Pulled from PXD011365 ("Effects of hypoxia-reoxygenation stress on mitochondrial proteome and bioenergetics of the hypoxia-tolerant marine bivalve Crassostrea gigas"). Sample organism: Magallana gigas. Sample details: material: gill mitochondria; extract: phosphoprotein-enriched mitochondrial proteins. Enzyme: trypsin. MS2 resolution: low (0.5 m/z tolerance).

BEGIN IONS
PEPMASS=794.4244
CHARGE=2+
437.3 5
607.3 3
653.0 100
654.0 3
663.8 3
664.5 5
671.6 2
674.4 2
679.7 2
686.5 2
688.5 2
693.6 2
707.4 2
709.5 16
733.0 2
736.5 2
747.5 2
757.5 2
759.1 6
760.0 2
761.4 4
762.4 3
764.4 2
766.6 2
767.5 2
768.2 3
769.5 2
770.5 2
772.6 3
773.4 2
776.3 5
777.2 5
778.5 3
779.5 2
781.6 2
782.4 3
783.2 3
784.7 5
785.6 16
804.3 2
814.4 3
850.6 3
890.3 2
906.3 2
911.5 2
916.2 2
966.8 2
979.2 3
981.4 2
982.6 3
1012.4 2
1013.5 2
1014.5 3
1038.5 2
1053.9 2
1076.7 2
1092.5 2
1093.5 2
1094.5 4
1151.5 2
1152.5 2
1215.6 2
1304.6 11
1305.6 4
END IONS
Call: VAIPLDENEGIYVR
Reliability: secure
PTMs: none
Elemental formula: C71H114N18O23
Cleavages seen: 5 of 13
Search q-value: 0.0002
Source protein: Major vault protein (CGI_10024475, K1QQR1)
Residues: 378-391
Taxon: Magallana gigas
Measured neutral mass: 1586.834 Da
Peak identities:
y3 437.3
y5 607.3
y9 1094.5
y11 1304.6
y11 2+ 653.0
y12 2+ 709.5
precursor-H2O 2+ 785.6
y11 isotope 1305.6